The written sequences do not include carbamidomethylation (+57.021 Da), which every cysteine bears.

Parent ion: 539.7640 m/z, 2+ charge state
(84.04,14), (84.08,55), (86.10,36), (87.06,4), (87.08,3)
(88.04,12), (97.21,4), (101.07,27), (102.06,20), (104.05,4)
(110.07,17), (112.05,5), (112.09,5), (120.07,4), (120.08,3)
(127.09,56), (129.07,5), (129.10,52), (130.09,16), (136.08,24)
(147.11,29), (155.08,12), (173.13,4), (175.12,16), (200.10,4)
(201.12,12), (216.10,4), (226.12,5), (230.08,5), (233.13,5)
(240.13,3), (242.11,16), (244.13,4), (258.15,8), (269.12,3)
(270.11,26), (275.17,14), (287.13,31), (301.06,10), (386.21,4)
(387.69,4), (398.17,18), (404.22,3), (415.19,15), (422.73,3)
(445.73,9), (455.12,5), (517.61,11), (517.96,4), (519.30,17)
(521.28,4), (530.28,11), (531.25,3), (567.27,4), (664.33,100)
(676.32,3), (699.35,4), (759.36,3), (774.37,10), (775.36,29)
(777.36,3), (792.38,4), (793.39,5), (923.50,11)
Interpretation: (carb)-DKQPYEQK
Confidence in the match: confident
Could also be: n/a
Chemical formula: C46H71N13O17
Calculated monoisotopic mass: 1077.5091 Da
Precursor mass error: +4.0 ppm
From protein: High mobility group protein B2 (HMGB2, P26583)
Location: 140-147
Order not shown by the fragments: D1-K2
Identified fragments: y1 147.11, y2 275.17, y3 404.22, y4 567.27, y5 664.33, y6 792.38, b2 287.13, b3 415.19, y1-H2O 129.10, y1-NH3 130.09, y2-NH3 258.15, y3-H2O 386.21, y6-H2O 774.37, y6-NH3 775.36, y6-H2O²⁺ 387.69, b2-H2O 269.12, b2-NH3 270.11, b3-NH3 398.17, prec-NH3²⁺ 531.25, E-H2O immonium 84.04, K-NH3 immonium 84.08, D immonium 88.04, Q immonium 101.07, E immonium 102.06, Y immonium 136.08, y6 M+1 793.39

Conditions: The sample derives from Homo sapiens. Sample details: material: glioblastoma cell line cells. Precursor fragmentation: HCD.